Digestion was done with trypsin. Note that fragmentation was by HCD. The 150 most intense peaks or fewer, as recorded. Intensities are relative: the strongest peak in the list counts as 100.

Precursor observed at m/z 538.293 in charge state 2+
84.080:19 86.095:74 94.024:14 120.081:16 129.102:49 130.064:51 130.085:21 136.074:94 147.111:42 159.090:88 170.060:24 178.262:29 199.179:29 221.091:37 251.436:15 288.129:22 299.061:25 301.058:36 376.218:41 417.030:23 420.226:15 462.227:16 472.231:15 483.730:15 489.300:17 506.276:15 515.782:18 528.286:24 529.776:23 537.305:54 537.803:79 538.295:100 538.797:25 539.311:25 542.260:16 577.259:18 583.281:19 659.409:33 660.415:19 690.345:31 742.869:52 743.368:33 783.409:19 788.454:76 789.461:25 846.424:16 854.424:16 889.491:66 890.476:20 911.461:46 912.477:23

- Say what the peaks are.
  147.111 -> y1 +K; 376.218 -> y4 +SAA; 489.300 -> y5 +I; 659.409 -> y7 +GL; 788.454 -> y8 +E; 889.491 -> y9 +T; 288.129 -> b2 +WT; 129.102 -> y1-18; 130.085 -> y1-17; 911.461 -> b9-18; 529.776 -> prec-17^2; 84.080 -> immonium K-17; 86.095 -> immonium L/I; 159.090 -> immonium W; 660.415 -> y7 isotope; 789.461 -> y8 isotope

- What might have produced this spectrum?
  WTEGLISAAK - firm, 99%